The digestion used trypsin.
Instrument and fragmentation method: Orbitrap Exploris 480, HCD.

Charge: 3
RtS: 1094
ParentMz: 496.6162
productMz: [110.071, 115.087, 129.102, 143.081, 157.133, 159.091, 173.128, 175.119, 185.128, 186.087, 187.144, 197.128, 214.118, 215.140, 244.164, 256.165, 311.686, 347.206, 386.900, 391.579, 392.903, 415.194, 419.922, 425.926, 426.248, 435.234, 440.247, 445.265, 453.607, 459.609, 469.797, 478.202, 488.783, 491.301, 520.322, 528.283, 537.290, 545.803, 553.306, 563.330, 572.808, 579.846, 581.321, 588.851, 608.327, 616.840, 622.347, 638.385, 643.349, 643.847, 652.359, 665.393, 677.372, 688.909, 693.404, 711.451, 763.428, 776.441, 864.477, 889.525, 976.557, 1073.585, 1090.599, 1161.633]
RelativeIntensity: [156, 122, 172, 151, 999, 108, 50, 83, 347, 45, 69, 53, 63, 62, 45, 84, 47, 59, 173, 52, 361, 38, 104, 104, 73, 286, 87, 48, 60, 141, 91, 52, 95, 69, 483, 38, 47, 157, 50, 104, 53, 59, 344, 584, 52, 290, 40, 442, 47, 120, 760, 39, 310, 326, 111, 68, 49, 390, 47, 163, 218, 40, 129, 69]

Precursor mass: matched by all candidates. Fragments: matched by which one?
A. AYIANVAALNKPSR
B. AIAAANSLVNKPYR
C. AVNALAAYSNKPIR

Answer: B
Matched fragment ions of the b and y series: 1 for A, 17 for B and 1 for C.

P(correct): 0.99
Explained peaks:
a(2): 157.133
y(12)^2: 652.359
y(6): 776.441
b(2): 185.128
y(10)^2: 581.321
y(5): 677.372
y(11)^2: 616.840
y(3): 435.234
y(8): 976.557
y(7): 889.525
y(9)^2: 545.803
int AA: 143.081
y(9): 1090.599
int AA-CO: 115.087
y(12)-NH3^2: 643.847
y(4): 563.330
y(8)^2: 488.783
b(3): 256.165
y(1): 175.119
y(10): 1161.633
int VN: 214.118
y(10)-NH3^2: 572.808
y(11)-NH3^2: 608.327
y(7)^2: 445.265
y(9)-NH3^2: 537.290
y(12)-H2O^2: 643.349
int AN: 186.087